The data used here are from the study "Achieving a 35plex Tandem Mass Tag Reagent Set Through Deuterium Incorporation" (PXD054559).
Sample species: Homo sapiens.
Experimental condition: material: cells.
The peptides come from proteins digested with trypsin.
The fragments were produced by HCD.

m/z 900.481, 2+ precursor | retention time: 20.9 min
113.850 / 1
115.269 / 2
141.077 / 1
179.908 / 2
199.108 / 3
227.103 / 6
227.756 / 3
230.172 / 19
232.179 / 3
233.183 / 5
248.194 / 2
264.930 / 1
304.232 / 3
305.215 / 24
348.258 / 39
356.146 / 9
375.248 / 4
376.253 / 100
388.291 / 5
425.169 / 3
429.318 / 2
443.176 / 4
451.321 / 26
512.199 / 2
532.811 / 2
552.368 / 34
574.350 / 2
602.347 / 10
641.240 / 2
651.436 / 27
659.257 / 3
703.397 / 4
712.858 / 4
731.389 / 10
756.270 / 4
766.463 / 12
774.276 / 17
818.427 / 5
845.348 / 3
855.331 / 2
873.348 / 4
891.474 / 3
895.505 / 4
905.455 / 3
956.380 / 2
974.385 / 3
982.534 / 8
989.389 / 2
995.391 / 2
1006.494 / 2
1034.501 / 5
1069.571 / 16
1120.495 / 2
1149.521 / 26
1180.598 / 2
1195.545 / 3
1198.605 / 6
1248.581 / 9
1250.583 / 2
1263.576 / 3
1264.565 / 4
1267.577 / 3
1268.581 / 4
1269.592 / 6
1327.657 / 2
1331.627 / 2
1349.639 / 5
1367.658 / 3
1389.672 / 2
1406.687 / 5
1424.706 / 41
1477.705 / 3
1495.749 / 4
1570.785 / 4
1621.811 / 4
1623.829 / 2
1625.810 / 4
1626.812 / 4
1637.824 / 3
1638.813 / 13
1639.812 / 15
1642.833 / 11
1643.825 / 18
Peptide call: (tmtpro)-APEESSEDVTK(tmtpro) [very high, 99%]
PTMs: a TMTpro tag on the N-terminus and a TMTpro tag on K11; Elemental formula: C64[13C]14H128N14[15N]4O29; Calculated mass: 1798.9446 Da; Bond coverage: 10 of 10; Taxon: Homo sapiens; Residues the ladder does not order: none
Fragment assignments: 451.321 y1; 552.368 y2; 651.436 y3; 766.463 y4; 895.505 y5; 982.534 y6; 1069.571 y7; 1198.605 y8; 1327.657 y9; 1424.706 y10; 712.858 y10(2+); 376.253 b1; 602.347 b3; 731.389 b4; 818.427 b5; 905.455 b6; 1034.501 b7; 1149.521 b8; 1248.581 b9; 1349.639 b10; 1180.598 y8-18; 1406.687 y10-18; 1331.627 b10-18; 348.258 a1; 574.350 a3; 703.397 a4; 891.474 p-18(2+); 199.108 int PE-28; 227.103 int PE; 356.146 int PEE; 443.176 int PEES; 659.257 int PEESSE; 305.215 cleaved tag